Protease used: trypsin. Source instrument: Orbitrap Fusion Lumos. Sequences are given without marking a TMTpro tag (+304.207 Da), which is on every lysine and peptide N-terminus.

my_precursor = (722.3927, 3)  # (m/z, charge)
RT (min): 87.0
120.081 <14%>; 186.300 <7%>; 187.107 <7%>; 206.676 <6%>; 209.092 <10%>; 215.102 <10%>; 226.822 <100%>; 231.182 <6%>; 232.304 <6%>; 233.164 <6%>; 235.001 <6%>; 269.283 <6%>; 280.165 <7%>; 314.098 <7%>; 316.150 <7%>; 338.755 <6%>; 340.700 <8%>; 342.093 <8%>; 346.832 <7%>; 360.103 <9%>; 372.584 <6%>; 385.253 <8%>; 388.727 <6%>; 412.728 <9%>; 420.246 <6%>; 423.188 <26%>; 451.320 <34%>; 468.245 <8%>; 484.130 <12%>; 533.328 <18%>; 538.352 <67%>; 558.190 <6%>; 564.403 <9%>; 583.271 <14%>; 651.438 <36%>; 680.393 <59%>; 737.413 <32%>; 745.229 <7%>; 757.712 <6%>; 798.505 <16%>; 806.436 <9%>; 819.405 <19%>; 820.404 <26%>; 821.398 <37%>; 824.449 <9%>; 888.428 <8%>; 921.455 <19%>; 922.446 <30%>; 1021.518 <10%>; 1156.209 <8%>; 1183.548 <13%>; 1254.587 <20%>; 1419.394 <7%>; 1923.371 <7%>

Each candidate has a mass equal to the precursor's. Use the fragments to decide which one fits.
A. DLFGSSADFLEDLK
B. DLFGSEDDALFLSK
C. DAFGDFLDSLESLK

B, DLFGSEDDALFLSK.

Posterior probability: 0.99
Ion assignments: imm. F at 120.081, int(EDD-H2O) at 342.093, int(EDD) at 360.103, b1 at 420.246, y1 at 451.320, b2 at 533.328, y2 at 538.352, y3 at 651.438, b3 at 680.393, b4 at 737.413, y4 at 798.505, b5-H2O at 806.436, b5 at 824.449, b8 at 1183.548, b9 at 1254.587